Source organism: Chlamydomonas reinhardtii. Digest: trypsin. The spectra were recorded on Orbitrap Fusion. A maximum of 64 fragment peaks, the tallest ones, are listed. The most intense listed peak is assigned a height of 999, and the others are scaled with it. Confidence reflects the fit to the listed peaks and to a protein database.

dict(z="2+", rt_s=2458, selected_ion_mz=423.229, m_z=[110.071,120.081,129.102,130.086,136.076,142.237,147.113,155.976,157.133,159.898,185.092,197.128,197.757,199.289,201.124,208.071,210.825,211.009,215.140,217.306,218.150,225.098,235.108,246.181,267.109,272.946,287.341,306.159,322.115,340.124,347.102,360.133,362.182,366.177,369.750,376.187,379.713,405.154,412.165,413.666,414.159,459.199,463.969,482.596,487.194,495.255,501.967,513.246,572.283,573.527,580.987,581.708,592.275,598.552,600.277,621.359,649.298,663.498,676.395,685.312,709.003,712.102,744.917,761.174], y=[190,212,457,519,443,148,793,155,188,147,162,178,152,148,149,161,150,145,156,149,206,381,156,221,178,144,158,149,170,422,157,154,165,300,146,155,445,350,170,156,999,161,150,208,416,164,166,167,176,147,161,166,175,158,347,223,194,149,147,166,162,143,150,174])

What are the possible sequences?
SHDFLVK
Match confidence: 0.99

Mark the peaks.
H immonium (110.071), F immonium (120.081), y1-18 (129.102), y1-17 (130.086), y1 (147.113), b2 (225.098), y2 (246.181), b3-18 (322.115), b3 (340.124), internal-DFL (376.187), y6^2 (379.713), a4 (459.199), b4 (487.194), internal-HDFL (513.246), a5 (572.283), b5 (600.277), y5 (621.359)

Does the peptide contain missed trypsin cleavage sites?
None present.

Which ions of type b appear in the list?
b2, b3, b4 and b5.

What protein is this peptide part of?
Uncharacterized protein (CHLRE_02g077401v5, A0A2K3E099), residues 21 to 27.